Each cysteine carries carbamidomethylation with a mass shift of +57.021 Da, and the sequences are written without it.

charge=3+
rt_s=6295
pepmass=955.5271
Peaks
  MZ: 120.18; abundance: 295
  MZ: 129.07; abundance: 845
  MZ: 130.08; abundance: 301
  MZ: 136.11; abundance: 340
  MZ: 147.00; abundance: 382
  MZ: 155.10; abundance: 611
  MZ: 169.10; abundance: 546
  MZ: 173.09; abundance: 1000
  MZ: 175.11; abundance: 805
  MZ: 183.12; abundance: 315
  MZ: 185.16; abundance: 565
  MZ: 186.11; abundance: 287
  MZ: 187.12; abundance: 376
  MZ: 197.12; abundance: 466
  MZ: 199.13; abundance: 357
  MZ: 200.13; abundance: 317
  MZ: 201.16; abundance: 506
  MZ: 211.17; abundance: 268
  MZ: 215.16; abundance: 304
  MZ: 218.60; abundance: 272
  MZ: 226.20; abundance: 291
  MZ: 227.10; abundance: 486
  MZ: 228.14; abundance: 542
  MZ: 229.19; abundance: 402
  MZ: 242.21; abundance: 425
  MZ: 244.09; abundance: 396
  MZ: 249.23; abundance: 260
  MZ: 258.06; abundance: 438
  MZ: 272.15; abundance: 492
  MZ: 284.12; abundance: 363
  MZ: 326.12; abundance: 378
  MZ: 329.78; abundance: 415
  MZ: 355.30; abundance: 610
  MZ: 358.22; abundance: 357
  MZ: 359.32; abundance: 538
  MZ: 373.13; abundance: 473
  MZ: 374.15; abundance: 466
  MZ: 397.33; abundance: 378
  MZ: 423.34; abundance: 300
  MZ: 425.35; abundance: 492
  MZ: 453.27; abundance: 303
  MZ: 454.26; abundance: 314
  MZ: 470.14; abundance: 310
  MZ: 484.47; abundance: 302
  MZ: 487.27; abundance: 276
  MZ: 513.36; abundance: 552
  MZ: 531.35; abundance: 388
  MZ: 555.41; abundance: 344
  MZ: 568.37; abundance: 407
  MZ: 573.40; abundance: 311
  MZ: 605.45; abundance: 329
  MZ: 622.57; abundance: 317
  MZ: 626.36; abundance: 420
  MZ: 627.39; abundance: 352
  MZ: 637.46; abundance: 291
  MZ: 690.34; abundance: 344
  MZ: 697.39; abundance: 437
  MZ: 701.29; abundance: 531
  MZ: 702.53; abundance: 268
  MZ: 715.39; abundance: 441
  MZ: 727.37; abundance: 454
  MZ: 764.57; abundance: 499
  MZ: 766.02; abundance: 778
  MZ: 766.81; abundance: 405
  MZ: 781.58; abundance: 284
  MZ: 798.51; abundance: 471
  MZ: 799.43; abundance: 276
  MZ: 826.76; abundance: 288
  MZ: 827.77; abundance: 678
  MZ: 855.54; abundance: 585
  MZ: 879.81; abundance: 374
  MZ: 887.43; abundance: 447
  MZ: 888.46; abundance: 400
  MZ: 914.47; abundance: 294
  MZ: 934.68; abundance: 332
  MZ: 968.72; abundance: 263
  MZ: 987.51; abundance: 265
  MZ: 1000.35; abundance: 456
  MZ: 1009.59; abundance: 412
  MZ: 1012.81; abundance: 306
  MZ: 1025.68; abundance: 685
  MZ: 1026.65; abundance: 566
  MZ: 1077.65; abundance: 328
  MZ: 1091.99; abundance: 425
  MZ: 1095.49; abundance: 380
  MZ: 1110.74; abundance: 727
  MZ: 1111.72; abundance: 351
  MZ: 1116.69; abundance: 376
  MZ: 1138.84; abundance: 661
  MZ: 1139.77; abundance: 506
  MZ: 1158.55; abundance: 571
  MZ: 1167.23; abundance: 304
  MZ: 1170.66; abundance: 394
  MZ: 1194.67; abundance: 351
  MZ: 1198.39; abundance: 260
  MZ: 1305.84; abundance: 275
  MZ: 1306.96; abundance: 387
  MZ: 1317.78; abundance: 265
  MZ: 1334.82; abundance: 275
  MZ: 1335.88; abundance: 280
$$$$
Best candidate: RVVVTATQLGIPVPGFASALSYYDALR [99%]
Molecular formula: C132H210N34O37
Explained intensity: 24%
Backbone bonds with an ion: 13 of 26
Protein match: 6-phosphogluconate dehydrogenase, decarboxylating (gnd, A0QYE7)
Location: 417-443
Taxon: Mycolicibacterium smegmatis
Neutral mass: 2863.559 Da
Order not fixed by the main ion series: R1-V3, V4-T5, T7-Q8, P12-V13, P14-A17, S18-L20, S21-Y22, Y23-D24, A25-L26
Peaks accounted for:
120.18 → imm(F)
136.11 → imm(Y)
175.11 → y(1)
355.30 → b(3)
359.32 → y(3)
513.36 → b(10)++
555.41 → b(5)
626.36 → b(6)
637.46 → y(5)
766.02 → y(14)++
855.54 → b(8)
887.43 → y(7)
968.72 → b(9)
1025.68 → b(10)
1026.65 → b(10) 13C
1138.84 → b(11)
1139.77 → b(11) 13C
1158.55 → y(10)
1334.82 → b(13)
1335.88 → b(13) 13C

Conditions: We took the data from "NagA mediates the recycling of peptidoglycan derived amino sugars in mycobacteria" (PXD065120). The origin of the sample is Mycolicibacterium smegmatis. Recorded for this sample: material: whole cells; medium: Middlebrook 7H9; time: mid-exponential phase (OD600 0.8); genotype: wild type. The digestion used trypsin. Mass spectrometer used: Orbitrap Fusion. Fragment m/z values are accurate only to about 0.5.